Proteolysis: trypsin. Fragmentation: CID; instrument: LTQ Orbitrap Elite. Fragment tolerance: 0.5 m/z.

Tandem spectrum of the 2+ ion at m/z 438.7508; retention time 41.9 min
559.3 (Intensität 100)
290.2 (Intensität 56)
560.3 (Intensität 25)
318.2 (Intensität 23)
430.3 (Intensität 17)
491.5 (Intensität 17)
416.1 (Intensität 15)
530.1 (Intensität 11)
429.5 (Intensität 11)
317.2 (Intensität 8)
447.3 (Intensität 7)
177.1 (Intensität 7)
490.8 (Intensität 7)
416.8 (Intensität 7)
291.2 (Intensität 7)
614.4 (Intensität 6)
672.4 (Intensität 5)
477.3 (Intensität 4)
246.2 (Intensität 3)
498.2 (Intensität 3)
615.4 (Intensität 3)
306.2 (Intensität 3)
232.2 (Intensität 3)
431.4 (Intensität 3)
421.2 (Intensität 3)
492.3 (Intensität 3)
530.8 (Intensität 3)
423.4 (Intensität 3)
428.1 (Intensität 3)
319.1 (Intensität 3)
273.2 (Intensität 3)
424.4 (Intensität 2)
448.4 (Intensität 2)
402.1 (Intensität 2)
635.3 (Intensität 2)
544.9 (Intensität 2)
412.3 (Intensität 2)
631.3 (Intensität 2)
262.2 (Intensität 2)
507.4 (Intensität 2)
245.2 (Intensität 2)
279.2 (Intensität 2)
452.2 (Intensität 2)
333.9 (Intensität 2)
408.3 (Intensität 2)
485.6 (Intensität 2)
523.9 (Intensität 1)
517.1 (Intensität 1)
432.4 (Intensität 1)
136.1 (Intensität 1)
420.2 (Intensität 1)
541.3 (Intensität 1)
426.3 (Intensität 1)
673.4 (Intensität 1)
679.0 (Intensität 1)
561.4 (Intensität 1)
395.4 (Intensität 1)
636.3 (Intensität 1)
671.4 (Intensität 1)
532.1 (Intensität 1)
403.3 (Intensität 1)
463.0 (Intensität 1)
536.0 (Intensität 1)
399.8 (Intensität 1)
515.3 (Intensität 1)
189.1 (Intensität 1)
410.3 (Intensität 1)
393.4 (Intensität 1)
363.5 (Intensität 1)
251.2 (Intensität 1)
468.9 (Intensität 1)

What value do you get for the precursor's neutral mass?
From (m/z − 1.00728) × 2 we get 875.487 Da.

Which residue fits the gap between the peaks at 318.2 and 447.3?
Gap: 129.1 | Match: glutamate (E) | Residue mass: 129.0

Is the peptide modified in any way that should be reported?
Yes, namely carbamidomethylation on the N-terminus.

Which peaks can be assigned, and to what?
177.1 a1, 246.2 y2, 290.2 a2, 317.2 y3, 318.2 b2, 412.3 y4-H2O, 430.3 y4, 431.4 y4 M+1, 447.3 b3, 448.4 b3 M+1, 559.3 y5, 631.3 b5, 672.4 y6, 673.4 y6 M+1

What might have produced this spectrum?
(+57.02)-FIEIAAR (very likely, 85%); else anything else (long shot, 15%)

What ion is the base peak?
The signal at m/z 559.3 is annotated y5: the last 5 residues (EIAAR), charge 1+.

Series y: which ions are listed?
y2, y3, y4, y5 and y6.